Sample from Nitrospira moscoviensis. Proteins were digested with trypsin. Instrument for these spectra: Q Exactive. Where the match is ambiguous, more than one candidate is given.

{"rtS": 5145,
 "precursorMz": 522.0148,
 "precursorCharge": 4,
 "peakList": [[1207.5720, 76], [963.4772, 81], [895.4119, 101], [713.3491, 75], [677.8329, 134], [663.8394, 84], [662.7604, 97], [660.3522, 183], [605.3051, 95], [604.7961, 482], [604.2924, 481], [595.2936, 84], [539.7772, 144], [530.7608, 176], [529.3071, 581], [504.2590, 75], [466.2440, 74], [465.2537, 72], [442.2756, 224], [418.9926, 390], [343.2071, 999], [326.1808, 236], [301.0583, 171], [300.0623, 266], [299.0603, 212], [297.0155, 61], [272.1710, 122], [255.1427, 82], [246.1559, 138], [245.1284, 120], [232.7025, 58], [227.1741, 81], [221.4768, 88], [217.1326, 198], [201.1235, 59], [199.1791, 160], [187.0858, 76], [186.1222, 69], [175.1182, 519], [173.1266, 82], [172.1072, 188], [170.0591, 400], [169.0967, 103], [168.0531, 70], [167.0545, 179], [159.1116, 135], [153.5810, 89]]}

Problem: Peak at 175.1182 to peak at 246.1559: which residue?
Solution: It works out to 71.0377, which fits alanine (A) (residue mass 71.0371).

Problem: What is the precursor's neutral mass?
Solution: 2084.030 Da, the result of (m/z minus 1.00728) times 4.

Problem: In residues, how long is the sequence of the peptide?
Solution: The peptide is 18 residues long.

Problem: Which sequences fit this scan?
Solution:
- FPFLDHHLAEFAMSVPAR (0.99)

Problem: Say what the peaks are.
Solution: internal PA (169.0967); y_3^2 (172.1072); y_1 (175.1182); a_2 (217.1326); b_2 (245.1284); y_2 (246.1559); y_3-NH3 (326.1808); y_3 (343.2071); y_4 (442.2756); b_8^2 (504.2590); y_5 (529.3071); y_10-H2O^2 (530.7608); b_9^2 (539.7772); b_10-H2O^2 (595.2936); b_10^2 (604.2924); b_10^2 13C (604.7961); y_6 (660.3522); b_11^2 (677.8329); b_12^2 (713.3491); b_10 (1207.5720)